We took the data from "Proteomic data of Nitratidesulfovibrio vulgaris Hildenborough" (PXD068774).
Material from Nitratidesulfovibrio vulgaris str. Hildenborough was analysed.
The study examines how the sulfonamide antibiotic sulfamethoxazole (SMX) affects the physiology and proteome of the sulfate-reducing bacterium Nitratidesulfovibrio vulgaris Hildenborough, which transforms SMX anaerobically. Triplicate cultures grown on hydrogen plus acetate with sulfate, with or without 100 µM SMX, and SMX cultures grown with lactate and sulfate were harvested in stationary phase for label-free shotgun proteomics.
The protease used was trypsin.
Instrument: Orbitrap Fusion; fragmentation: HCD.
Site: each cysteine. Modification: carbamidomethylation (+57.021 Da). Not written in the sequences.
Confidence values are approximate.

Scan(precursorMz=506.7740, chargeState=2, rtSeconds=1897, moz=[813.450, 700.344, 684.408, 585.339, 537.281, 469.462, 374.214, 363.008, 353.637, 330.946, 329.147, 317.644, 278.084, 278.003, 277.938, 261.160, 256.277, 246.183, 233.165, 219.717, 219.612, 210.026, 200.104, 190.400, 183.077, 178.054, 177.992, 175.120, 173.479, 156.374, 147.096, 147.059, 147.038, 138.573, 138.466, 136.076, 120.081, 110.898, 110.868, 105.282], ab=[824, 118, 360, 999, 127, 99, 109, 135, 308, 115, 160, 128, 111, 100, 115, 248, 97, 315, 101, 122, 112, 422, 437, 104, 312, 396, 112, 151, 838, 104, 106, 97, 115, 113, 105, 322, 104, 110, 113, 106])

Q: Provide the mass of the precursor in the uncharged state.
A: Neutral mass = 2 × (m/z − 1.00728) = 1011.533 Da.

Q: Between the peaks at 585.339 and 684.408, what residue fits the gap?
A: Spacing 99.069 -> valine (V), residue mass 99.068.

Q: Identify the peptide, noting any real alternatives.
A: AQEVPEALR [almost certain]

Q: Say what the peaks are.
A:
* 175.120 = y1
* 183.077 = b2-NH3
* 200.104 = b2
* 329.147 = b3
* 585.339 = y5
* 684.408 = y6
* 813.450 = y7

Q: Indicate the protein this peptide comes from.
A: Small ribosomal subunit protein uS5 (rpsE, Q72CG3), residues 50 to 58.

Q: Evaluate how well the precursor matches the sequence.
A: Since the calculated m/z is 506.7747, the error works out to -1.4 ppm.

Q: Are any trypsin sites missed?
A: The peptide contains none.